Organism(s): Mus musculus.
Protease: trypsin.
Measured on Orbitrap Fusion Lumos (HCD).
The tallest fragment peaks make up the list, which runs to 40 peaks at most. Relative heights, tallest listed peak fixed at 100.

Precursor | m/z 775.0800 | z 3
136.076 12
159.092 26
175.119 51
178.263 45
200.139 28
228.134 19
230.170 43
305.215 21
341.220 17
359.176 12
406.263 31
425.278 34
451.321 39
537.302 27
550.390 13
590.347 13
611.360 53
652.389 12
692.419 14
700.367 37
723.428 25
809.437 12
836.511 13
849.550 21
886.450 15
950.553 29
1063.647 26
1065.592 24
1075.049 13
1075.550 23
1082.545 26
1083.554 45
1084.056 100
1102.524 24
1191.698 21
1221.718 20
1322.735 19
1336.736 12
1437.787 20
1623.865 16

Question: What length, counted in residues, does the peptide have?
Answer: Residues: 14.

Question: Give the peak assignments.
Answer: 175.12: y1 | 849.55: y4 | 425.28: y4^2+ | 1221.72: y8 | 611.36: y8^2+ | 1336.74: y9 | 1437.79: y10 | 1623.87: y11 | 406.26: b1 | 537.30: b2 | 700.37: b3 | 886.45: b4 | 1102.52: b6 | 1075.05: b13^2+ | 136.08: Y immonium | 159.09: W immonium | 305.22: tag ion | 1075.55: b13^2+ isotope

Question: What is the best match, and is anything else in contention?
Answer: (tmtpro)-TMYWTDSGLDK(tmtpro)IER, probability 0.99